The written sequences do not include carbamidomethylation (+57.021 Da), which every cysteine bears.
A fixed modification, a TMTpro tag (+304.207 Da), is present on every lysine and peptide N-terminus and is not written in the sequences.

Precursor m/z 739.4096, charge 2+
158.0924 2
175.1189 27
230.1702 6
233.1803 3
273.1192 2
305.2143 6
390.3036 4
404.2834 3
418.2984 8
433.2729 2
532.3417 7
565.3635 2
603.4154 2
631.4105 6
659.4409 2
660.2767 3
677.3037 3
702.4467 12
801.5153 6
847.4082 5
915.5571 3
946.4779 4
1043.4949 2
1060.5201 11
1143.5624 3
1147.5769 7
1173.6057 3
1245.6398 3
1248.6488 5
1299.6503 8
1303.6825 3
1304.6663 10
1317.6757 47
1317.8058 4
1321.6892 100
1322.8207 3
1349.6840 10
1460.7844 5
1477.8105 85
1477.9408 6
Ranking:
1. LNVAVNCLDR - secure
Mods: only the fixed ones; Molecular formula: C56[13C]7H109N17[15N]2O19S; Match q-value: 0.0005; Observed mass: 1476.805 Da; Residues whose order the peaks leave open: C7-D9
Assignments: y1+ = 175.1189, y5+ = 677.3037, y7+ = 847.4082, y8+ = 946.4779, y9+ = 1060.5201, b1+ = 418.2984, b2+ = 532.3417, b3+ = 631.4105, b4+ = 702.4467, b5+ = 801.5153, b6+ = 915.5571, y1-NH3+ = 158.0924, y2-NH3+ = 273.1192, y5-NH3+ = 660.2767, y9-NH3+ = 1043.4949, a1+ = 390.3036, a3+ = 603.4154, parent+ = 1477.8105, intact tag = 305.2143

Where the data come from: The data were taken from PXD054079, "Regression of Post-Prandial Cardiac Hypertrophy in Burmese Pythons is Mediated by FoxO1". The sample was sourced from Python bivittatus. Sample details: material: heart ventricle tissue; mixed: pooled feeding timepoints (TMT multiplex). The protein sample was treated with trypsin for digestion. MS instrument: Q Exactive HF-X. The peak lists were processed by MaxQuant, which moves fragments of known charge to their 1+ m/z.